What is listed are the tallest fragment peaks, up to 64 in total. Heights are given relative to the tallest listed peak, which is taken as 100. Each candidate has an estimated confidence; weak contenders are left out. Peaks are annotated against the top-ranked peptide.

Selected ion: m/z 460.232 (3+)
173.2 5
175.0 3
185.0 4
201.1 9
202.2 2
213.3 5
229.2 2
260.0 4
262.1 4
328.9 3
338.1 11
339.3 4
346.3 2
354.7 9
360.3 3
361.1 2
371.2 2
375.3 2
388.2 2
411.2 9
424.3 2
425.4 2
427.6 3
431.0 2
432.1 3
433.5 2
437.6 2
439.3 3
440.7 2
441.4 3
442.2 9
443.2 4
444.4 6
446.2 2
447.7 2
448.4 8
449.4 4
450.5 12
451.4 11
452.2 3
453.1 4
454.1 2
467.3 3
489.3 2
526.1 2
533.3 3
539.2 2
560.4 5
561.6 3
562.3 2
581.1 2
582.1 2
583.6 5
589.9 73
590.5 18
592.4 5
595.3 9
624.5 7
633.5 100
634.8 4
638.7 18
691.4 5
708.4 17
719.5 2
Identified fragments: no assignments
Call: not identified

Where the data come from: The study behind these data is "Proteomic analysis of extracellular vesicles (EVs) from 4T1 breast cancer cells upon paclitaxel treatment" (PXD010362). Sample source (organism): Mus musculus. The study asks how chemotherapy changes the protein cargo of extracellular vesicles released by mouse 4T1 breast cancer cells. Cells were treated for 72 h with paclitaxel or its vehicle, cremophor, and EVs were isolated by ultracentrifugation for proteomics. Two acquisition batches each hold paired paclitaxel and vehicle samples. The spectra were recorded on LTQ Orbitrap Elite. The fragment scans are low resolution (about ±0.5 m/z).